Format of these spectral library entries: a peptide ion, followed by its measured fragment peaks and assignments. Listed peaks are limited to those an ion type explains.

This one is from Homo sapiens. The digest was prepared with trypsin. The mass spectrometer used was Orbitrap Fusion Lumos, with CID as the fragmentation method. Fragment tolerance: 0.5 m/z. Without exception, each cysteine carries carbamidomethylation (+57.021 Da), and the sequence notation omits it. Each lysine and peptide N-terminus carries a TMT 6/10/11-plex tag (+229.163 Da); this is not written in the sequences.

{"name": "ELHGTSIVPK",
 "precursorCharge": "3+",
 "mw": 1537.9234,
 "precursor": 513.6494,
 "msms": [[534.3, 100, "y8^2 or b8^2"], [473.4, 77, "y2"], [475.6, 57, "b7-H2O^2"], [484.6, 36, "b7^2"], [508.1, 19, "precursor-H2O^3"], [428.1, 16, "b6^2"], [419.1, 13, "b6-H2O^2"], [572.4, 12, "y3"], [376.3, 11, "y1"], [384.6, 9, "b5^2"], [609.5, 3, "b3"], [685.5, 3, "y4"], [554.4, 2, "y3-H2O"], [1067.7, 2, "y8"], [772.6, 2, "y5"]]}
Certainty: 0.99

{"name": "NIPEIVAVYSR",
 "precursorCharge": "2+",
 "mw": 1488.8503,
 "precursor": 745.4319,
 "msms": [[1033.7, 100, "y9"], [344.3, 30, "b1"], [457.3, 29, "b2"], [429.3, 20, "a2"], [736.7, 18, "precursor-H2O^2"], [1065.7, 11, "b8"], [683.5, 11, "b4"], [1146.8, 11, "y10"], [807.6, 10, "y7"], [966.8, 10, "b7"], [796.5, 9, "b5"], [895.7, 6, "b6"], [316.2, 6, "a1"], [768.5, 5, "a5"]]}
Certainty: 0.99

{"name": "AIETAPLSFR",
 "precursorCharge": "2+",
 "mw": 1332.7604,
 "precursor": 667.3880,
 "msms": [[715.5, 100, "b5"], [1033.7, 72, "y9"], [791.5, 70, "y7"], [920.6, 65, "y8"], [543.3, 56, "b3"], [658.5, 45, "precursor-H2O^2"], [301.2, 44, "b1"], [619.4, 38, "y5"], [925.6, 37, "b7"], [414.4, 34, "b2"], [644.4, 30, "b4"], [1012.7, 22, "b8"], [690.5, 18, "y6"], [602.4, 17, "y5-NH3"], [273.3, 15, "a1"], [1141.7, 14, "b9-H2O"], [994.6, 13, "b8-H2O"], [386.3, 9, "a2"], [1159.7, 8, "b9"], [626.5, 8, "b4-H2O"], [305.3, 7, "y2-NH3"], [687.5, 7, "a5"], [515.4, 7, "a3"], [392.2, 6, "y3-NH3"], [812.6, 6, "b6"], [322.2, 5, "y2"], [897.7, 4, "a7"]]}
Certainty: 0.99